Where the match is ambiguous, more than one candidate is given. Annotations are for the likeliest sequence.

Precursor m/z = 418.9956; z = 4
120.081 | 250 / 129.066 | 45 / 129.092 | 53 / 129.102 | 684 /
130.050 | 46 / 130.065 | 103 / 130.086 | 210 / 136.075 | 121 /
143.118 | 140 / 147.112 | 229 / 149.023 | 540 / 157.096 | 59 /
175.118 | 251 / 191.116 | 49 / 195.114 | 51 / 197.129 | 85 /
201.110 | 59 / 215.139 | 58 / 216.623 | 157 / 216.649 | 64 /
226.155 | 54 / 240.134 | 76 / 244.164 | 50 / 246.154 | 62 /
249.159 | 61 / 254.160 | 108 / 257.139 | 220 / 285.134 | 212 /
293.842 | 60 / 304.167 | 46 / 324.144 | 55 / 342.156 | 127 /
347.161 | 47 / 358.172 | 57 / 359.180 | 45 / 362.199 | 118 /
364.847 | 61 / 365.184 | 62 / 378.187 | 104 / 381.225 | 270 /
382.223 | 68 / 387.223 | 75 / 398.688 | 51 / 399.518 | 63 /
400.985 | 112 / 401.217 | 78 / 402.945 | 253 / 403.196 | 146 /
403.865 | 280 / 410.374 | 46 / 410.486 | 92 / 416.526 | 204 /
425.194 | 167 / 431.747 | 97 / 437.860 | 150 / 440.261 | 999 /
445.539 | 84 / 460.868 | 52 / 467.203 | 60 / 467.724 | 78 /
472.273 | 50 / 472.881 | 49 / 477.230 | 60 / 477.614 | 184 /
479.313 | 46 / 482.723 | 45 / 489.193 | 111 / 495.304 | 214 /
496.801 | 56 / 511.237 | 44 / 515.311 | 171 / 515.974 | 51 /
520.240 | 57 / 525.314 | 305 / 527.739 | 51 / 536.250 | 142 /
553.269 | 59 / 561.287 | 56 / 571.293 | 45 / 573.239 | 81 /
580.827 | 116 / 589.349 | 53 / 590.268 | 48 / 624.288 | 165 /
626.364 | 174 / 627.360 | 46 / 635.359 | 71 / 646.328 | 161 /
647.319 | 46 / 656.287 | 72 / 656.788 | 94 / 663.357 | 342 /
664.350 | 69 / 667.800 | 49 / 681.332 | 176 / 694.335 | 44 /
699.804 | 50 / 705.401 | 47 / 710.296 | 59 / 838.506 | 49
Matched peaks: 175.118 (y1) | 304.167 (y2) | 401.217 (y3) | 201.110 (y3²⁺) | 626.364 (y5) | 440.261 (y7²⁺) | 293.842 (y7³⁺) | 496.801 (y8²⁺) | 525.314 (y9²⁺) | 589.349 (y10²⁺) | 477.614 (y12³⁺) | 515.311 (y13³⁺) | 382.223 (b10³⁺) | 431.747 (y7-NH3²⁺) | 580.827 (y10-NH3²⁺) | 381.225 (b3-H2O) | 191.116 (b3-H2O²⁺) | 240.134 (b4-NH3²⁺) | 663.357 (b6-H2O) | 664.350 (b6-NH3) | 215.139 (a2) | 495.304 (int(LRPQ)) | 705.401 (int(PRPKPE))
Match: ELRPQGLPRPKPER (99%)
Modified residues: none
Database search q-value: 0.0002
Protein match: Zinc finger protein 593 (Zfp593, Q3U0F2)
Position in protein: 16-29
Measured neutral mass: 1671.953 Da

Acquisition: In terms of species, the sample is from Mus musculus. Recorded for this sample: strain: NRAS-mutated mouse melanoma cells; material: cultured melanoma cells; medium: HAM F-12 with 10% fetal bovine serum; extract: anti-ARAF immunoprecipitation, on-bead tryptic digest. Proteins were proteolysed with trypsin. Instrument = Q Exactive HF-X; fragmentation = HCD.